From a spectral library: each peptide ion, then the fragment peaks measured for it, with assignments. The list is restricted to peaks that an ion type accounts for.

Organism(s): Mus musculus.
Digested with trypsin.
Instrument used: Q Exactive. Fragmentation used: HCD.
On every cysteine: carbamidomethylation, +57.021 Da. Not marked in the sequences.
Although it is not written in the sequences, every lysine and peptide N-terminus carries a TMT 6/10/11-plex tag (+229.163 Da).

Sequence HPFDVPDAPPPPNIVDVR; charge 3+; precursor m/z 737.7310
{110.072, 42}[imm. H] {158.092, 47}[y1-NH3] {175.119, 227}[y1] {185.092, 46}[int PD-CO] {195.113, 73}[y3++] {212.103, 74}[int PN] {213.087, 329}[int PD] {230.170, 395}[cleaved tag] {257.161, 48}[y2-NH3] {274.187, 999}[y2]
{284.124, 181}[int PDA] {292.181, 142}[y5-H2O++] {339.234, 130}[a1] {360.155, 155}[int PFD] {363.692, 522}[b4++] {367.229, 571}[b1] {381.177, 67}[int PDAP] {413.227, 72}[b5++] {455.261, 102}[y8++] {503.789, 52}[y9++]
{519.264, 38}[b7++] {539.283, 38}[int PNIVD] {611.351, 42}[b3] {636.335, 224}[y12-H2O++] {726.377, 408}[b4] {812.462, 112}[y7] {825.445, 184}[b5] {909.515, 200}[y8] {1006.568, 144}[y9] {1103.622, 49}[y10]
ID confidence: near certain, 99%

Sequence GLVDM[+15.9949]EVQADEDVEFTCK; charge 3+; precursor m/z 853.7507
{101.071, 71}[imm. Q] {102.055, 204}[imm. E] {120.081, 282}[imm. F] {187.071, 210}[int AD] {187.108, 222}[int VD-CO] {200.103, 140}[int QA] {215.102, 63}[int VD] {217.082, 71}[int DE-CO] {227.066, 167}[int DE-H2O] {228.134, 81}[int VQ]
{229.119, 82}[int EV] {230.170, 734}[cleaved tag] {231.113, 60}[int FT-H2O] {245.077, 541}[int DE] {249.123, 147}[int FT] {263.069, 65}[int DM[+15.9949]] {277.085, 138}[int M[+15.9949]E] {287.192, 66}[b1] {315.130, 66}[int QAD] {319.181, 64}[y3++]
{342.093, 84}[int DED-H2O] {360.104, 222}[int DED] {372.281, 128}[a2] {376.276, 999}[y1] {392.111, 63}[int DM[+15.9949]E] {400.277, 339}[b2] {431.142, 141}[int ADED] {471.349, 75}[a3] {499.345, 735}[b3] {536.306, 988}[y2]
{614.372, 947}[b4] {637.354, 832}[y3] {761.407, 200}[b5] {784.424, 417}[y4] {826.451, 340}[b6-CH4SO] {890.449, 671}[b6] {895.449, 69}[y5-H2O] {913.466, 328}[y5] {989.520, 374}[b7] {1117.575, 133}[b8]
ID confidence: near certain, 99%